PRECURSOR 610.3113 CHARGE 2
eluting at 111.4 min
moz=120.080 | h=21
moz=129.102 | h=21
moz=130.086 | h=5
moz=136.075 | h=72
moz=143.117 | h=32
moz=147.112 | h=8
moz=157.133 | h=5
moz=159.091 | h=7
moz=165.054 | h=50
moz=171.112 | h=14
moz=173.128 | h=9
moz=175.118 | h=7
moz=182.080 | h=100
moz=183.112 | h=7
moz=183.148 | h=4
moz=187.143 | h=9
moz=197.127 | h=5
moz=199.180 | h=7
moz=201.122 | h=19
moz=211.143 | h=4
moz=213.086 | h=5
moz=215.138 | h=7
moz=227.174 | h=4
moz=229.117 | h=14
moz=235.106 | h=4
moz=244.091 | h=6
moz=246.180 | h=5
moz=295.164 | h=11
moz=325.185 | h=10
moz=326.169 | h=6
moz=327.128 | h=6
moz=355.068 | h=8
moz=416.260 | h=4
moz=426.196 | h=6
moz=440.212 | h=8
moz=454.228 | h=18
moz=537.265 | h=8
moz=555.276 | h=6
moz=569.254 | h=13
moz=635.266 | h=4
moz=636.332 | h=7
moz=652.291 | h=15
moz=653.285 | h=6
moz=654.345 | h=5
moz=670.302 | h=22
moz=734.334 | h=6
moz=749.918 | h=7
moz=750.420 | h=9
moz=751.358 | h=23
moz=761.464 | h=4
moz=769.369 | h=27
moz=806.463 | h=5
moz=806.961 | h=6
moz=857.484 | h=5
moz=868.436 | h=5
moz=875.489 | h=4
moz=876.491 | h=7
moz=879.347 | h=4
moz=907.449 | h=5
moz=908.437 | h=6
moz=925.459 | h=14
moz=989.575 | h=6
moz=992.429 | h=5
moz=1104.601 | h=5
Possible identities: {"DPLNETVVGLY": "99%"}
Elemental formula: C55H86N12O19; Monoisotopic mass: 1218.6132 Da; Precursor error: -4.2 ppm; Intensity explained: 61%; Cleavage: one end was not made by the enzyme
Peak annotations:
136.075  Imm-Y
143.117  GL-28 internal
171.112  GL internal
173.128  TV-28 internal
182.080  y1
183.112  TV-18 internal
183.148  PL-28 internal
201.122  TV internal
211.143  PL internal
213.086  b2
244.091  NE internal
295.164  y2
325.185  PLN internal
326.169  b3
440.212  b4
454.228  PLNE internal
555.276  PLNET internal
569.254  b5
652.291  b6-18
654.345  PLNETV internal
670.302  b6
751.358  b7-18
769.369  b7
868.436  b8
907.449  b9-18
908.437  b9-17
925.459  b9

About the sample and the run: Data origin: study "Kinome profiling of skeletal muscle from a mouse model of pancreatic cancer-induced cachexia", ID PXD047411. This one is from Mus musculus. The sample: strain: C57BL/6J; material: quadriceps muscle; extract: multiplexed kinase inhibitor bead enrichment. Peptides were generated by digestion with trypsin. The peptide ions were fragmented by HCD; the mass spectrometer was Q Exactive HF.